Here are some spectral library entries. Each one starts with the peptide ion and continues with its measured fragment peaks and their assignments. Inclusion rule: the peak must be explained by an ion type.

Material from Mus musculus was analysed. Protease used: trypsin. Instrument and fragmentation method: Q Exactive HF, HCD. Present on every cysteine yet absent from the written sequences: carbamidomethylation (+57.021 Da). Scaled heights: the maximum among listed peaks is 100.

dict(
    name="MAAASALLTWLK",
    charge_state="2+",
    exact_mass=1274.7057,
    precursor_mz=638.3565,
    moz=[1144.671, 1073.633, 1002.596, 931.559, 844.526, 773.493, 660.405, 547.323, 446.274, 414.178, 401.214, 383.205, 345.157, 343.194, 317.163, 301.149, 300.170, 288.133, 274.121, 260.196, 260.137, 230.112, 227.175, 215.138, 214.117, 212.103, 203.084, 199.179, 185.128, 175.090, 159.091, 159.076, 147.112, 143.081, 130.085, 129.102],
    relInt=[8, 26, 22, 33, 16, 18, 21, 34, 28, 6, 10, 6, 5, 5, 6, 5, 3, 14, 77, 17, 4, 8, 11, 5, 7, 11, 100, 8, 4, 99, 13, 8, 19, 15, 13, 17],
    label=["y11", "y10", "y9", "y8", "y7", "y6", "y5", "y4", "y3", "b5-H2O", "internal LTW", "internal LTW-H2O", "b4", "internal ASAL", "a4", "internal AAAS", "internal WL", "internal TW", "b3", "y2", "internal TW-CO", "internal AAS", "internal LL", "internal LT", "internal AAA", "internal AAS-H2O", "b2", "internal LL-CO", "internal AL", "a2", "imm(W)", "internal AS", "y1", "internal AA", "y1-NH3", "y1-H2O"]
)
Assignment confidence: 99%

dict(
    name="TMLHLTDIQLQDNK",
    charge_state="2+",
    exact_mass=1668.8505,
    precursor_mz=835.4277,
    moz=[1324.671, 1187.626, 1166.608, 1074.537, 1053.538, 973.479, 925.479, 858.468, 812.389, 794.385, 745.380, 662.840, 617.322, 596.320, 568.322, 504.238, 487.213, 486.227, 483.237, 467.223, 458.224, 455.243, 376.179, 364.232, 357.175, 261.154, 251.149, 244.129, 244.092, 242.148, 233.095, 223.155, 205.100, 147.113, 130.086, 129.102],
    relInt=[30, 72, 20, 99, 43, 21, 33, 32, 52, 10, 19, 34, 42, 43, 20, 32, 34, 21, 100, 19, 21, 60, 41, 10, 20, 88, 98, 23, 10, 36, 71, 62, 61, 37, 20, 100],
    label=["y11", "y10", "b10", "y9", "b9", "y8", "b8", "y7", "b7", "b7-H2O", "y6", "y11++", "y5", "b5", "a5", "y4", "y4-NH3", "y4-H2O", "b4", "internal HLTD", "internal TDIQ", "a4", "y3", "internal LHL", "internal DIQ", "y2", "internal LH", "y2-NH3", "internal QD", "internal IQ", "b2", "internal LH-CO", "a2", "y1", "y1-NH3", "y1-H2O"]
)
Assignment confidence: 99%

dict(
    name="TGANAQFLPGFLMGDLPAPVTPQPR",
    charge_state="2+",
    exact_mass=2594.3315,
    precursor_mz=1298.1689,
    moz=[2053.091, 1906.025, 1792.943, 1695.876, 1491.804, 1378.721, 1247.670, 1190.645, 1075.622, 962.538, 803.396, 794.450, 786.377, 785.385, 690.313, 673.292, 672.310, 662.320, 598.331, 543.251, 526.223, 525.239, 497.282, 461.212, 398.167, 397.181, 389.215, 347.170, 344.154, 327.128, 314.145, 302.148, 276.133, 272.171, 255.143, 243.109, 230.113, 200.102, 186.087],
    relInt=[7, 14, 100, 5, 10, 12, 14, 4, 40, 31, 8, 20, 13, 6, 9, 12, 10, 2, 10, 6, 10, 5, 16, 5, 9, 5, 2, 5, 5, 3, 10, 5, 2, 7, 2, 4, 4, 5, 5],
    label=["y19", "y18", "y17", "y16", "y14", "y13", "y12", "y11", "y10", "y9", "b8", "y7", "b8-NH3", "b8-H2O", "b7", "b7-NH3", "b7-H2O", "a7", "y5", "b6", "b6-NH3", "b6-H2O", "y4", "internal NAQF", "b5-NH3", "b5-H2O", "internal QFL", "internal AQF", "b4", "b4-NH3", "internal NAQ", "internal PGF", "internal QF", "y2", "y2-NH3", "internal GAN", "b3", "internal AQ", "internal AN"]
)
Assignment confidence: 99%

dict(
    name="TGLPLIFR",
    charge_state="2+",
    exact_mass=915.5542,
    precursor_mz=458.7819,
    moz=[645.406, 628.378, 548.353, 435.270, 324.228, 323.207, 322.186, 305.159, 244.165, 175.118, 159.076, 158.092, 131.081, 120.081],
    relInt=[100, 6, 30, 31, 9, 18, 10, 10, 10, 34, 22, 6, 8, 33],
    label=["y5", "y5-NH3", "y4", "y3", "internal LPL", "y5++", "y2", "y2-NH3", "a3", "y1", "b2", "y1-NH3", "a2", "imm(F)"]
)
Assignment confidence: 99%